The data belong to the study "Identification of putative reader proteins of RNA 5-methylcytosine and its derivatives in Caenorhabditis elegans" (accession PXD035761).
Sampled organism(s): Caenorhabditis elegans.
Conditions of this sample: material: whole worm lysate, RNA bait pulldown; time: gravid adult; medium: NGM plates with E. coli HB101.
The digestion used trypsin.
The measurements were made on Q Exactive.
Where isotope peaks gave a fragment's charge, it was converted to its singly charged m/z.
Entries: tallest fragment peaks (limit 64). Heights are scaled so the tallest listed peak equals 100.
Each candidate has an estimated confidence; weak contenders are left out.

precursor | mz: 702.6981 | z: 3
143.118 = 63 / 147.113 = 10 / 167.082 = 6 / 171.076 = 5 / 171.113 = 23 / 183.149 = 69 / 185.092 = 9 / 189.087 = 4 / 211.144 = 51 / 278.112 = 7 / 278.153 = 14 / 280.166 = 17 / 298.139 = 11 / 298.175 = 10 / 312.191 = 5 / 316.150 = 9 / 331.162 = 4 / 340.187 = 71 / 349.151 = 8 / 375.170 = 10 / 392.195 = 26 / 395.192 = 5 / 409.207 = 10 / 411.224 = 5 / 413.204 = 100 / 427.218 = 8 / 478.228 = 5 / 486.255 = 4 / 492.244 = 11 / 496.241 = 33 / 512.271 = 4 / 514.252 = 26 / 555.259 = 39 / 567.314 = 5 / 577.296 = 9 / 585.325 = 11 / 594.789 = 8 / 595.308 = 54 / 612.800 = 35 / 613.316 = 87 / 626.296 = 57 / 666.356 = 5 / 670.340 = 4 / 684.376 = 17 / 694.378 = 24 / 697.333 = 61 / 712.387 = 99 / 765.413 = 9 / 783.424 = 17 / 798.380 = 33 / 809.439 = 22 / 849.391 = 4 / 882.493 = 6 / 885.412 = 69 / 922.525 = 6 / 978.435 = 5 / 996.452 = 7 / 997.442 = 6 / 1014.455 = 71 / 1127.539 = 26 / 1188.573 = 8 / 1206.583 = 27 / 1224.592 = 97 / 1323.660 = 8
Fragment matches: y1 +K (147.113), y2 +M (278.153), y3 +N (392.195), y4 +Y (555.259), y5 +A (626.296), y6 +A (697.333), y7 +T (798.380), y8 +S (885.412), y9 +E (1014.455), y10 +L (1127.539), y11 +P (1224.592), y11^2 (612.800), y12 +V (1323.660), b2 +AV (171.113), b8 (783.424), b9 +V (882.493), y3-17 (375.170), y9-18 (996.452), y11-18 (1206.583), b8-18 (765.413), a2 (143.118), internal PS-18 (167.082), internal ST-18 (171.076), internal PL-28 (183.149), internal PS (185.092), internal ST (189.087), internal PL (211.144), internal YN (278.112), internal PSL-18 (280.166), internal SLD-18 (298.139), internal PSL (298.175), internal SLD (316.150), internal STAA (331.162), internal PLE (340.187), internal AYN (349.151), internal PSLD (413.204), internal PLES (427.218), internal PSLDT (514.252), internal PSLDTV (613.316)
ID: AVPSLDTVVPLESTAAYNMK
Conf.: 99%
Not ruled out: none found
PTMs: none | Molecular formula: C93H152N22O31S | Calculated monoisotopic mass: 2105.0715 Da | Error: +0.5 ppm | Explained intensity: 77% | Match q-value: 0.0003 | Protein match: Propionyl-CoA carboxylase beta chain, mitochondrial (pccb-1, Q20676) | Species: Caenorhabditis elegans | Precursor neutral mass: 2105.072 Da | Residues the ladder does not order: A1-V2, P3-V8